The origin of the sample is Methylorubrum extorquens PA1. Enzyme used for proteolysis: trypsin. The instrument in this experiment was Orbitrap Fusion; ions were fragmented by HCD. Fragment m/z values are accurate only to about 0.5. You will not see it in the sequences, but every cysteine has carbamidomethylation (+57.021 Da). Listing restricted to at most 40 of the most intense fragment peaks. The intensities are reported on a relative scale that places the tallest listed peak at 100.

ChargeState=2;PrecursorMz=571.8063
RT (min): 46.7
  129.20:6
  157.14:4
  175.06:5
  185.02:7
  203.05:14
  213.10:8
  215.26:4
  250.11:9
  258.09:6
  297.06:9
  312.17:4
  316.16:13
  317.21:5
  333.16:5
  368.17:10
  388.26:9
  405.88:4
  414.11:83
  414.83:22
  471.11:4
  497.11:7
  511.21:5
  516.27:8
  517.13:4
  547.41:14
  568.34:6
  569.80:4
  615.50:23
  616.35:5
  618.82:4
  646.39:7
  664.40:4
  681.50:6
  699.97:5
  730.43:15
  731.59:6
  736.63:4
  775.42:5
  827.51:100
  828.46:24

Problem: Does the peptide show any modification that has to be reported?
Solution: No, there is none to report.

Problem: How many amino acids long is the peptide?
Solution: Peptide length = 11 residues.

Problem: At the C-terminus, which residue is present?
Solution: Lysine, i.e. K.

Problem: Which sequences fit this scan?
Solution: {"SDIPDVQAGIK": 0.99}

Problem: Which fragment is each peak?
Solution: 317.21 -> y3, 388.26 -> y4, 516.27 -> y5, 615.50 -> y6, 730.43 -> y7, 827.51 -> y8, 414.11 -> y8++, 203.05 -> b2, 316.16 -> b3, 129.20 -> y1-H2O, 185.02 -> b2-H2O, 175.06 -> a2, 616.35 -> y6 iso1, 731.59 -> y7 iso1, 828.46 -> y8 iso1

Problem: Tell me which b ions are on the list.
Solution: b2 and b3.